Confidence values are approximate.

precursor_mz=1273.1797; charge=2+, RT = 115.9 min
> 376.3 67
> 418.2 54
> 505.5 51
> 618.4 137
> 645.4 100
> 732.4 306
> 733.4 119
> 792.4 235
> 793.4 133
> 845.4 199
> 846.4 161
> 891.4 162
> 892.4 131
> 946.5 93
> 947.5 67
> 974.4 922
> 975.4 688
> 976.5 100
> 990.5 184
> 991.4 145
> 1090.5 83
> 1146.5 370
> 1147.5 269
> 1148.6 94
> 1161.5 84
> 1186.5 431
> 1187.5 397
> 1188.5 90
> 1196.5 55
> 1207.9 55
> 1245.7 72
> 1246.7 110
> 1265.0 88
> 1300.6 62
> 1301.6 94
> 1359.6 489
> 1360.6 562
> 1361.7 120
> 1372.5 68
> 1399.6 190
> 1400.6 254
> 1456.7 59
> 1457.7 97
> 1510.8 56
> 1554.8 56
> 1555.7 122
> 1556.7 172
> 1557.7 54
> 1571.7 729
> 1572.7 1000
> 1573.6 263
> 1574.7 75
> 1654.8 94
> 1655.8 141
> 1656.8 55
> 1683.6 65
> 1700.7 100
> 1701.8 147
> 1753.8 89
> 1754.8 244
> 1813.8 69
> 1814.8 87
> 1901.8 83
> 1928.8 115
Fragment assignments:
376.3: y1
418.2: b2
618.4: b4
645.4: y4
732.4: b5
733.4: b5 13C
792.4: y5
793.4: y5 13C
845.4: b6
891.4: y6
946.5: a7
974.4: b7
975.4: b7 13C
990.5: y7
991.4: y7 13C
1146.5: y9
1147.5: y9 13C
1186.5: b9
1187.5: b9 13C
1245.7: y10
1265.0: prec-17^2+
1300.6: b10
1359.6: y11
1399.6: b11
1457.7: y12-17
1554.8: y13-17
1555.7: b13
1571.7: y13
1654.8: b14
1683.6: y14-17
1700.7: y14
1753.8: b15
1813.8: y15
1814.8: y15 13C
First choice: (tmt)-GMSLNLEPDNVGVVVFGN(-nh3)DK(tmt) - 0.70; alternatively another sequence or form - 0.30
Neutral mass: 2544.345 Da

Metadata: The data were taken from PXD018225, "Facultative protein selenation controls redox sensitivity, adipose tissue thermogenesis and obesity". Taxon: Mus musculus. Digestion: trypsin. These are CID spectra acquired on LTQ Orbitrap Velos. The fragment scans are low resolution (about ±0.5 m/z).